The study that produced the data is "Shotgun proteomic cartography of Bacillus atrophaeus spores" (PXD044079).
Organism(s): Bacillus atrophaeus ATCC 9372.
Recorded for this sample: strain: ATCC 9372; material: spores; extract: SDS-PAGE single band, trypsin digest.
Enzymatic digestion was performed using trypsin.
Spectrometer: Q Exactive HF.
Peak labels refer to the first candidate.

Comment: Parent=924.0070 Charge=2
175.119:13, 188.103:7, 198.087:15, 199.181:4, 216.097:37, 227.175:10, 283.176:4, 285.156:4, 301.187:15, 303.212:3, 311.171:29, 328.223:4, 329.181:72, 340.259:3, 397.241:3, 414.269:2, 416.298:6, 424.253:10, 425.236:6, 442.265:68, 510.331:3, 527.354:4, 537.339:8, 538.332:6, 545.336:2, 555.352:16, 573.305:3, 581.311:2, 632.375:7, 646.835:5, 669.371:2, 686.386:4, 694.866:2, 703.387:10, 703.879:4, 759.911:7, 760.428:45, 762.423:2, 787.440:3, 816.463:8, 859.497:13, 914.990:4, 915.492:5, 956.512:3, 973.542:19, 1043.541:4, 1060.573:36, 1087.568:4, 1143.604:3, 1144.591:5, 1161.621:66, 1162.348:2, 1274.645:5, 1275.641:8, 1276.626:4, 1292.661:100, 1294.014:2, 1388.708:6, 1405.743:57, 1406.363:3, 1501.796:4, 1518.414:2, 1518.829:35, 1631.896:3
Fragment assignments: 175.119 = y1 +R, 303.212 = y2 +K, 416.298 = y3 +L, 545.336 = y4 +E, 632.375 = y5 +S, 760.428 = y7 +GA, 859.497 = y8 +V, 973.542 = y9 +N, 1060.573 = y10 +S, 1161.621 = y11 +T, 581.311 = y11²⁺, 1292.661 = y12 +M, 646.835 = y12²⁺, 1405.743 = y13 +I, 703.387 = y13²⁺, 1518.829 = y14 +L, 759.911 = y14²⁺, 1631.896 = y15 +I, 816.463 = y15²⁺, 216.097 = b2 +NT, 329.181 = b3 +I, 442.265 = b4 +L, 555.352 = b5 +I, 686.386 = b6 +M, 787.440 = b7 +T, 1087.568 = b10 +SNV, 1144.591 = b11 +G, 956.512 = y9-NH3, 1043.541 = y10-NH3, 1143.604 = y11-H2O, 1274.645 = y12-H2O, 1275.641 = y12-NH3, 1388.708 = y13-NH3, 694.866 = y13-NH3²⁺, 1501.796 = y14-NH3, 198.087 = b2-H2O, 311.171 = b3-H2O, 424.253 = b4-H2O, 425.236 = b4-NH3, 537.339 = b5-H2O, 669.371 = b6-NH3, 188.103 = a2, 301.187 = a3, 414.269 = a4, 527.354 = a5, 914.990 = precursor-H2O²⁺, 915.492 = precursor-NH3²⁺, 199.181 = int(IL-CO), 227.175 = int(IL), 328.223 = int(TIL), 340.259 = int(ILI)
Candidate: NTILIMTSNVGASELKR (0.99)
PTMs: none
Formula: C78H139N23O26S
Precursor error: +0.7 ppm
Intensity explained: 95%
Bond coverage: 15 of 16
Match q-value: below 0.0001
Protein's organism: Bacillus atrophaeus
Order not fixed by the main ion series: N1-T2